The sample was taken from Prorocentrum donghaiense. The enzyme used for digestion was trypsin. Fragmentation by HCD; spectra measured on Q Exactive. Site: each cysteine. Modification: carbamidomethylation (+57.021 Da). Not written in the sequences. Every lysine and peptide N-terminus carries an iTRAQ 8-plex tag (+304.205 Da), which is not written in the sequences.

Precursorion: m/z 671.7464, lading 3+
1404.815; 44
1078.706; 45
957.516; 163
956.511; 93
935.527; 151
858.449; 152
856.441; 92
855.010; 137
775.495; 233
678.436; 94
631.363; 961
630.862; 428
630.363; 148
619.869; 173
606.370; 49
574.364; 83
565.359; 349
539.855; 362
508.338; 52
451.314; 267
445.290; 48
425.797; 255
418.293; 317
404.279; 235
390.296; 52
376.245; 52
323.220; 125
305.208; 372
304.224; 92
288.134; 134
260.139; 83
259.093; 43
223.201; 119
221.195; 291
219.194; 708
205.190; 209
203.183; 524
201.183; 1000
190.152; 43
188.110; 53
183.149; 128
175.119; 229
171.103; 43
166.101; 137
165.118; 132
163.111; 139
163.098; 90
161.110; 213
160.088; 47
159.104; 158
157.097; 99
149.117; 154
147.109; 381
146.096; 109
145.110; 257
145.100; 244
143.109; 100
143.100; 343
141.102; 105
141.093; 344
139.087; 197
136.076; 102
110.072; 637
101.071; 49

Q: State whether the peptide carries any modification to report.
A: None.

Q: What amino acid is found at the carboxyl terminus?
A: Lysine, K.

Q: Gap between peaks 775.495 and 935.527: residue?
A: A gap of 160.032 fits cysteine (C) with carbamidomethylation, residue mass 160.031.

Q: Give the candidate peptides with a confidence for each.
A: LKIDCPIGGK (secure, 99%)

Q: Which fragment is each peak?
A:
305.21 tag ion
390.30 a1
418.29 b1
425.80 b2++
451.31 y1
508.34 y2
539.86 b4++
565.36 y3
619.87 b5++
678.44 y4
775.50 y5
935.53 y6
1078.71 b4

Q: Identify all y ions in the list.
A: y1, y2, y3, y4, y5 and y6.

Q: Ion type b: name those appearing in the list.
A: b1, b2, b4 and b5.